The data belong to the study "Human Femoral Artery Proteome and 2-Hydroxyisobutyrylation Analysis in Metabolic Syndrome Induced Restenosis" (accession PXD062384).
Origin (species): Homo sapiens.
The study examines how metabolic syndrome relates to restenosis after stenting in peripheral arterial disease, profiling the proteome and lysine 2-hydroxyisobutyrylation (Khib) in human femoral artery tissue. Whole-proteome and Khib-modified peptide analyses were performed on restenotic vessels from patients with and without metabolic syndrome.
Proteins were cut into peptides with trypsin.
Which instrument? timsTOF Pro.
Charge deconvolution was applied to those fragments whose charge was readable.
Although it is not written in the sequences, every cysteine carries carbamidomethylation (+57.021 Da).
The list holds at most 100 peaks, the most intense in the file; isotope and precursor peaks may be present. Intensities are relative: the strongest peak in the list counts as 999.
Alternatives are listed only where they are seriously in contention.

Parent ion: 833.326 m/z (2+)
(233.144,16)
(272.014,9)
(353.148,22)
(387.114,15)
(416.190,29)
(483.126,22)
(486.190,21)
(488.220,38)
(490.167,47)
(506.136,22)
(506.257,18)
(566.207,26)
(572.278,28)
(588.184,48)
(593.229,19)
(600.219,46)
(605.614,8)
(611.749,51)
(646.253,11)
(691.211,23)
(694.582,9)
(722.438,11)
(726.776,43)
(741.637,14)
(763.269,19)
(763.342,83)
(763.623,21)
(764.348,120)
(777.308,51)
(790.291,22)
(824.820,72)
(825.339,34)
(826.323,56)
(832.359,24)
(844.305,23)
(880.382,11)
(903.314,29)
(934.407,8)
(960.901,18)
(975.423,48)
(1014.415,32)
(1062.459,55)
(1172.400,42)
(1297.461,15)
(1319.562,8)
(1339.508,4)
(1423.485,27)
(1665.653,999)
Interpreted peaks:
y4: 506.257
y6: 763.342
y8: 975.423
y8^2+: 488.220
y9: 1062.459
y10^2+: 611.749
y12^2+: 726.776
b8: 903.314
b11: 1297.461
precursor-17^2+: 824.820
precursor: 1665.653
Top candidate: NVDDCSPDPCHHGR (high, 99%)
Molecular formula: C64H96N24O25S2
Intensity explained: 60%
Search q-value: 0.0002
Taxon: Homo sapiens
Measured neutral mass: 1664.637 Da
Residues whose order the peaks leave open: N1-V2, P7-D8, P9-C10, H12-R14